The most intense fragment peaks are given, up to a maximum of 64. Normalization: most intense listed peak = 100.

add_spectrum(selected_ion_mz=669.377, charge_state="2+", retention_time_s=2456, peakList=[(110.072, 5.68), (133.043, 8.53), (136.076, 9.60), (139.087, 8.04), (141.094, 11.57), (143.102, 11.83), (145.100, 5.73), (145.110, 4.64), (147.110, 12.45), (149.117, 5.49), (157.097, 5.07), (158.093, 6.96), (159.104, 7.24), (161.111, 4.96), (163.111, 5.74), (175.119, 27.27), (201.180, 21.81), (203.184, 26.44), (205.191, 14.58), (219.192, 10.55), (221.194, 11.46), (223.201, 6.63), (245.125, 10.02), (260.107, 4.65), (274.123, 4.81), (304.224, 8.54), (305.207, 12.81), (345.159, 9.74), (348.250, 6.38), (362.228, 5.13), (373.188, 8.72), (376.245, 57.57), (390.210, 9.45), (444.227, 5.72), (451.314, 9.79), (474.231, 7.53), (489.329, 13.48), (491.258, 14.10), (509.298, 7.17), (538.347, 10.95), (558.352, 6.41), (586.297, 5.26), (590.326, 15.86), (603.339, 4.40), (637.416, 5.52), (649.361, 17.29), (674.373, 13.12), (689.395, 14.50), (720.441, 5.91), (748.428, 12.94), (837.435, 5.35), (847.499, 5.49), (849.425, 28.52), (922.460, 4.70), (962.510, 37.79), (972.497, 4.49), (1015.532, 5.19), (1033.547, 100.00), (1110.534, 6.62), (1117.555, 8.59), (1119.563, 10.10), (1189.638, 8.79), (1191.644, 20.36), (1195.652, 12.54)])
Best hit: [+304.2054]-ALC[+57.0215]VVTGASR
How sure: confident
PTMs: an iTRAQ 8-plex tag on the N-terminus and carbamidomethylation on C3 | Bond coverage: 7 of 9 | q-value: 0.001 | Measured neutral mass: 1336.739 Da | Residues whose order the peaks leave open: G7-S9
Ions assigned:
- 962.510: y9
- 849.425: y8
- 175.119: y1
- 649.361: b3
- 590.326: y6
- 689.395: y7
- 491.258: y5
- 489.329: b2
- 748.428: b4
- 245.125: y2-NH3
- 390.210: y4
- 373.188: y4-NH3
- 133.043: imm C(cam)
- 474.231: y5-NH3
- 158.093: y1-NH3
- 720.441: a4
- 847.499: b5

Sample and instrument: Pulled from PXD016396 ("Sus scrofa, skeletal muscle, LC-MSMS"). In terms of species, the sample is from Sus scrofa domesticus. The sample: run type: fraction series; strain: Duroc x Landrace x Large White crossbred; material: longissimus dorsi skeletal muscle; multiplexed diets: control (1.31% lysine), lysine deficiency (0.83% lysine), lysine rescue, pooled reference; fraction: 12. The enzyme used for digestion was trypsin. The mass spectrometer used was Orbitrap Fusion, with HCD as the fragmentation method.